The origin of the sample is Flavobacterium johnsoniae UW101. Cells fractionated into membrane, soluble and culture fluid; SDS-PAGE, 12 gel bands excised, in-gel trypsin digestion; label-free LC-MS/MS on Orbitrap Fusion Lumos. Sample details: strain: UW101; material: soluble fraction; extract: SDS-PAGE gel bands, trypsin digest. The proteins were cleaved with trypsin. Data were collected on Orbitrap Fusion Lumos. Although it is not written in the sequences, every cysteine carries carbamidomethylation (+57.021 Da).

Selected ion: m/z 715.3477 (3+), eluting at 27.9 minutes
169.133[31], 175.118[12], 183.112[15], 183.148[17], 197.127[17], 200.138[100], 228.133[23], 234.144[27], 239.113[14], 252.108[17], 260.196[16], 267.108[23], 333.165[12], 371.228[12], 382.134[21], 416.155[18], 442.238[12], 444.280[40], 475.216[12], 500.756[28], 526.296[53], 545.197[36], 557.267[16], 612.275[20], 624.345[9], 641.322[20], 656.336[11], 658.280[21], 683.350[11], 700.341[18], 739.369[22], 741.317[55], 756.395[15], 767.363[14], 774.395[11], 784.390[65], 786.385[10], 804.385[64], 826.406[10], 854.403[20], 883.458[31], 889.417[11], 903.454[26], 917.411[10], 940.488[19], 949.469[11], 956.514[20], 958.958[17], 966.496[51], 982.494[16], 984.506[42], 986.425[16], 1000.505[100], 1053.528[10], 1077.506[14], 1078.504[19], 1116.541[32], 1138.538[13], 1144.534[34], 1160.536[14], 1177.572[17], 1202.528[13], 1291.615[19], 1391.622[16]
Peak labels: 169.133 = internal PV-CO, 197.127 = internal PV, 200.138 = a2, 228.133 = b2, 239.113 = internal HE-CO, 260.196 = y2, 267.108 = internal HE, 371.228 = y3-H2O, 382.134 = internal DHE, 416.155 = internal YDH, 442.238 = b8++, 475.216 = internal PVYD, 500.756 = y8++, 526.296 = y4, 545.197 = internal YDHE, 612.275 = internal PVYDH, 641.322 = y5, 741.317 = internal PVYDHE, 756.395 = a7, 767.363 = b7-NH3, 784.390 = b7, 804.385 = y6, 883.458 = b8, 903.454 = y7, 956.514 = a9, 958.958 = y16++, 966.496 = b9-H2O, 982.494 = y8-H2O, 984.506 = b9, 1000.505 = y8, 1116.541 = a10, 1144.534 = b10, 1160.536 = y9
Putative peptide: NLDGRVEVTCPVYDHEIK
Estimated probability: 0.99
Next best: none close
Modified residues: only the fixed ones
Elemental formula: C92H146N26O31S
Precursor mass error: -7.2 ppm
Cleavages seen: 10 of 17
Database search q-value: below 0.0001
From protein: Polyphosphate kinase (ppk, A5FB84)
Protein positions: 613-630
Neutral mass: 2143.021 Da
Residues whose order the peaks leave open: N1-L2, D3-E7, H15-E16, I17-K18